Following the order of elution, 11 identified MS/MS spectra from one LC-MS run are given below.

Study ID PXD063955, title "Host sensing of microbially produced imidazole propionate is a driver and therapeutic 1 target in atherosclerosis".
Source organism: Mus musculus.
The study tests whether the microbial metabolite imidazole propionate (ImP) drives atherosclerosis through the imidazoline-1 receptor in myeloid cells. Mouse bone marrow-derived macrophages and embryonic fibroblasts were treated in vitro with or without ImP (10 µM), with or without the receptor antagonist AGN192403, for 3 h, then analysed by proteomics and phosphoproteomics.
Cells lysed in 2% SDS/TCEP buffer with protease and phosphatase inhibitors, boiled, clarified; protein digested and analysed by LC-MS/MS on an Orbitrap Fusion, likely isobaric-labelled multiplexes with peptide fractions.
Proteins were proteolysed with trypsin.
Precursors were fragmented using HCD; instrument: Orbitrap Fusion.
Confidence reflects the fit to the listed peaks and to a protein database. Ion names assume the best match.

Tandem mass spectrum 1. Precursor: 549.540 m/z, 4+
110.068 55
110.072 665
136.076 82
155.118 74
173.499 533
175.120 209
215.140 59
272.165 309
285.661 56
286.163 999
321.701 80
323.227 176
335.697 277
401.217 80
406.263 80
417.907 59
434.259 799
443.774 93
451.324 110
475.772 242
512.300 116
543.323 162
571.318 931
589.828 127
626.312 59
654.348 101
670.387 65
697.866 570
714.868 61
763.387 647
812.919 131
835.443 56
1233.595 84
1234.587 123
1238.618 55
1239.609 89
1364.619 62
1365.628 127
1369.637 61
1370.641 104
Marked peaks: b2++ 286.16, b2+ 571.32, b1+ 434.26, imm. H 110.07, y10++ 763.39, y9++ 697.87, b3++ 335.70, y5++ 475.77, y1+ 175.12, a2+ 543.32, y11++ 812.92, y7++ 589.83, y8++ 654.35, b4++ 401.22, a1+ 406.26, b3+ 670.39
Leading candidate: [TMTpro]-EHVMSEIDNNK[TMTpro]DR - secure, 99%

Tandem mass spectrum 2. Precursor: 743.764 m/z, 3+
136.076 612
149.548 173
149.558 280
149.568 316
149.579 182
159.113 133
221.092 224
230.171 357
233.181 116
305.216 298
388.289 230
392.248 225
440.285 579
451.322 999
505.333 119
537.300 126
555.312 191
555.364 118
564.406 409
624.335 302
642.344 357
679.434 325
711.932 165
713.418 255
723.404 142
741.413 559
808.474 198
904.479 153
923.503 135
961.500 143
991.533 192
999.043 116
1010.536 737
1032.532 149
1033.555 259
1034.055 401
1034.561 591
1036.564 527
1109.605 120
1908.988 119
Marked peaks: y1+ 451.32, intact tag 305.22, b1+ 392.25, b6+ 991.53, b2+ 505.33, y4++ 555.36
Leading candidate: [TMTpro]-SLIEEDEPEK[TMTpro]K[TMTpro] - probable, 90%

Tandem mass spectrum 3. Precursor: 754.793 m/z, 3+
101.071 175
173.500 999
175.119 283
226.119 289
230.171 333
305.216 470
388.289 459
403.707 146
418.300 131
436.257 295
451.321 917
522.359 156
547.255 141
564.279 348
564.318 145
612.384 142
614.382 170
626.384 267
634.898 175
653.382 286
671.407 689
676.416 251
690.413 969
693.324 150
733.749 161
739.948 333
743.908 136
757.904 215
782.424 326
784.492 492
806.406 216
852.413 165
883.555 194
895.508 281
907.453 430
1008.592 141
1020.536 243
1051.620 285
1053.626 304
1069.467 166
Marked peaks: b7++ 690.41, y1+ 451.32, y3+ 671.41, y4+ 784.49, intact tag 305.22, b8++ 739.95, b6++ 626.38, y5+ 883.56, imm. Q 101.07, y2+ 614.38, b1+ 418.30
Leading candidate: [TMTpro]-LK[TMTpro]GESQQVLGYK[TMTpro] - secure, 99%

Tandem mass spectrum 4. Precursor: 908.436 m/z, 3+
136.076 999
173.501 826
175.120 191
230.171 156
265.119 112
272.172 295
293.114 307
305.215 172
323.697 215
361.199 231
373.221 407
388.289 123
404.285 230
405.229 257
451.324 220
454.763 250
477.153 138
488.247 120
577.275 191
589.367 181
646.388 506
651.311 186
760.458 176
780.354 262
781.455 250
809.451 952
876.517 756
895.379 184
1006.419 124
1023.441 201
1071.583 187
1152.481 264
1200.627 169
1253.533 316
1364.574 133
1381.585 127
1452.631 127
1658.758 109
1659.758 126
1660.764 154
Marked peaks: imm. Y 136.08, b5+ 809.45, b4+ 646.39, y3+ 373.22, y10+ 1253.53, int. YE 293.11, y2+ 272.17, y9+ 1152.48, y6+ 780.35, a5+ 781.46, b1+ 404.29, y8+ 1023.44, y1+ 175.12, b7+ 1071.58, y5+ 651.31, y7+ 895.38, b3+ 589.37, intact tag 305.22, b8+ 1200.63, y11-NH3+ 1364.57, y11+ 1381.59, y12+ 1452.63, y8-NH3+ 1006.42, y4+ 488.25, int. YE-CO 265.12
Leading candidate: [TMTpro]-VGQGYVYEAAQTEQDEYDTPR - probable, 90%

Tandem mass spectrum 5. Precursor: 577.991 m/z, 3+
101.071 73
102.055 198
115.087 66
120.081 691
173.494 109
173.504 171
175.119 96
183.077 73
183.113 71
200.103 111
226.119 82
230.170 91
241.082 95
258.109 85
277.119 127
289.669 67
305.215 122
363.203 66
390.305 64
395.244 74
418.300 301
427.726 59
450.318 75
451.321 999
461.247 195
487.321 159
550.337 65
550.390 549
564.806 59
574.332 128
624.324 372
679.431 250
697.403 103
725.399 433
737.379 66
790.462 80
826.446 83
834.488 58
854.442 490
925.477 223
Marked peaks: y1+ 451.32, imm. F 120.08, y2+ 550.39, b4+ 854.44, b3+ 725.40, b1+ 418.30, y3+ 679.43, b5+ 925.48, imm. E 102.06, int. FE 277.12, intact tag 305.22, int. AQ 200.10, a3+ 697.40, int. QE 258.11, a4+ 826.45, y4-NH3+ 790.46, y4-H2O++ 395.24, imm. Q 101.07, a2+ 550.34, a1+ 390.31
Leading candidate: [TMTpro]-LC[Carbamidomethyl]FEAQEVK[TMTpro] - secure, 99%

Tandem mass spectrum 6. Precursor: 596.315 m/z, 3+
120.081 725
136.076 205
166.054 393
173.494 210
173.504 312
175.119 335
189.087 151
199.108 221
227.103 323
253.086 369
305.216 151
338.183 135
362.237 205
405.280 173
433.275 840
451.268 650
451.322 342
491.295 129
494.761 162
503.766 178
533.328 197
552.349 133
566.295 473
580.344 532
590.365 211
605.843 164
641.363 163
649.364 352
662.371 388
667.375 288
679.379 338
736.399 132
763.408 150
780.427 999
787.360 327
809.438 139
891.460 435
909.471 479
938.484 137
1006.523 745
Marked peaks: y6+ 780.43, b2+ 433.28, y8+ 1006.52, imm. F 120.08, y3+ 451.27, b3+ 580.34, y7+ 909.47, y4+ 566.30, y7-H2O+ 891.46, b4-H2O+ 649.36, y5+ 679.38, y1+ 175.12, int. PE 227.10, b4+ 667.38, int. PE-CO 199.11, imm. Y 136.08, b1+ 362.24, y8++ 503.77, a2+ 405.28, y8-H2O++ 494.76, intact tag 305.22, b5-H2O+ 763.41, y2+ 338.18, a3+ 552.35
Leading candidate: [TMTpro]-GAFSNPETLDLYR - secure, 99%

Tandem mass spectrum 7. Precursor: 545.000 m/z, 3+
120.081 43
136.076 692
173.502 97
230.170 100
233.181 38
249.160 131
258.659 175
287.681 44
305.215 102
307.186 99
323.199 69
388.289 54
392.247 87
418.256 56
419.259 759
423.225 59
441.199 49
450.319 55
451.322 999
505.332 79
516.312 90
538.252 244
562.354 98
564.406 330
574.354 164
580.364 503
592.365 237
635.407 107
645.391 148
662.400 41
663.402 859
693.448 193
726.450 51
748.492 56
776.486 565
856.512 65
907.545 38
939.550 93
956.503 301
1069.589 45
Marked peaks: y1+ 451.32, b1+ 419.26, y2+ 564.41, b6+ 956.50, int. PPIDD 538.25, intact tag 305.22, b2+ 516.31, int. PPID 423.23, b4+ 726.45, int. PIDD 441.20, b7+ 1069.59, y5+ 907.55
Leading candidate: [TMTpro]-NPPIDDLIK[TMTpro] - probable, 95%
Likely also present: [TMTpro]-SLSAIYLEK[TMTpro]/3 at m/z 544.67, with b2+ 505.33, y2+ 580.36, b3+ 592.37, b4+ 663.40, y3+ 693.45, b5+ 776.49, y4+ 856.51, b6+ 939.55

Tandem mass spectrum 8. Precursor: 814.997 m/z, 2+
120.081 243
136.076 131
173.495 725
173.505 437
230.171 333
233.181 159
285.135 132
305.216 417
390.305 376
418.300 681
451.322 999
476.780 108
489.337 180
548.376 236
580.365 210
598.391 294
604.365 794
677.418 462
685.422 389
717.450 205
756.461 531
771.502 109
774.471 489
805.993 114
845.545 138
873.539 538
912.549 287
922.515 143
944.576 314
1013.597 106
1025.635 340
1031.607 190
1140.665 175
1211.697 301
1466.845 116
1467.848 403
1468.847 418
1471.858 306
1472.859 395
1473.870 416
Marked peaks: y1+ 451.32, b3+ 604.37, b1+ 418.30, b6+ 873.54, y4+ 756.46, b5+ 774.47, intact tag 305.22, y3+ 685.42, a1+ 390.31, y7+ 1025.64, b7+ 944.58, y9+ 1211.70, y2+ 598.39, y6+ 912.55, imm. F 120.08, b4+ 717.45, b8+ 1031.61, b2+ 489.34, y8+ 1140.67, a6+ 845.55, p-H2O++ 805.99, b8-H2O+ 1013.60
Leading candidate: [TMTpro]-IADLGVASFK[TMTpro] - secure, 99%

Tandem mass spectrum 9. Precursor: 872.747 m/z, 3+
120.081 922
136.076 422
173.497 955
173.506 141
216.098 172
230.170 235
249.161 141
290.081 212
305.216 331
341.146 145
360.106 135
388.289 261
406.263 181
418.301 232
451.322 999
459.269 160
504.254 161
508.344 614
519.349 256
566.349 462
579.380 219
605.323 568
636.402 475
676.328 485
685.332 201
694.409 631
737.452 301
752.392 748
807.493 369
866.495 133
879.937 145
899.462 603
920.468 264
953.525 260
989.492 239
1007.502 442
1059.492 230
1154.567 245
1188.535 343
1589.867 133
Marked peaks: y1+ 451.32, imm. F 120.08, b4+ 752.39, y3+ 694.41, b5+ 899.46, b3+ 605.32, y2+ 566.35, imm. Y 136.08, y4+ 807.49, b7+ 1188.54, intact tag 305.22, y5-NH3+ 953.53, b6+ 1059.49, int. C[Carbamidomethyl]E 290.08, int. DED 360.11
Leading candidate: [TMTpro]-GNEFFC[Carbamidomethyl]EVDEDYIQDK[TMTpro] - probable, 90%

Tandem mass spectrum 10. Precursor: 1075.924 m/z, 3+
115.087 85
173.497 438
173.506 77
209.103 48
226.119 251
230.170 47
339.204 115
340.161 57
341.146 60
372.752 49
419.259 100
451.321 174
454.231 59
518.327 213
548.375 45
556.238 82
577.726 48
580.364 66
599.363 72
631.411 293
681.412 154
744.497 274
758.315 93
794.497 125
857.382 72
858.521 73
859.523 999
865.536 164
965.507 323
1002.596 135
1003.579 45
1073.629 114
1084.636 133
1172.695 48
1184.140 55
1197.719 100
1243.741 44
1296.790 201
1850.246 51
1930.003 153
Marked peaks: b5+ 859.52, y17++ 965.51, b3+ 631.41, b4+ 744.50, int. PQ 226.12, b2+ 518.33, b9+ 1296.79, y1+ 451.32, y5+ 865.54, y3+ 681.41, y17+ 1930.00, y6+ 1002.60, b7+ 1084.64, y4+ 794.50, int. PQL 339.20, y7+ 1073.63, b8+ 1197.72, b1+ 419.26, y2+ 580.36, int. DPQ 341.15, int. LDPQ 454.23, int. PGGGA 340.16, y21++ 1184.14, int. AH 209.10, y8+ 1172.70, y9+ 1243.74
Leading candidate: [TMTpro]-NVLLDPQLVPGGGASEMAVAHALTEK[TMTpro] - probable, 90%

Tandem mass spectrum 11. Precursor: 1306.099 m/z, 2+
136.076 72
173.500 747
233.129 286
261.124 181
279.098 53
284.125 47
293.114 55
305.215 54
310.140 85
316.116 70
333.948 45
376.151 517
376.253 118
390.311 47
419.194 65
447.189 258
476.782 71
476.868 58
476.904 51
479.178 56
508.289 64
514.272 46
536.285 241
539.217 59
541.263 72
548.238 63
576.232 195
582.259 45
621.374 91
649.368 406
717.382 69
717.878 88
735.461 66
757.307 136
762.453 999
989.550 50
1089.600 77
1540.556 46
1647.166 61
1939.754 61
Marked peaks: b4+ 762.45, int. PYD 376.15, b3+ 649.37, int. PYDA 447.19, b2+ 536.29, int. PYDAE 576.23, y6+ 757.31, b1+ 376.25, a3+ 621.37, b7+ 1089.60, int. PETVN 541.26, imm. Y 136.08, int. DAE 316.12, a2+ 508.29, int. YPYD 539.22, y4-H2O+ 479.18, y2-H2O+ 293.11, intact tag 305.22
Leading candidate: [TMTpro]-AC[Carbamidomethyl]LLPETVNMEEYPYDAEY - probable, 90%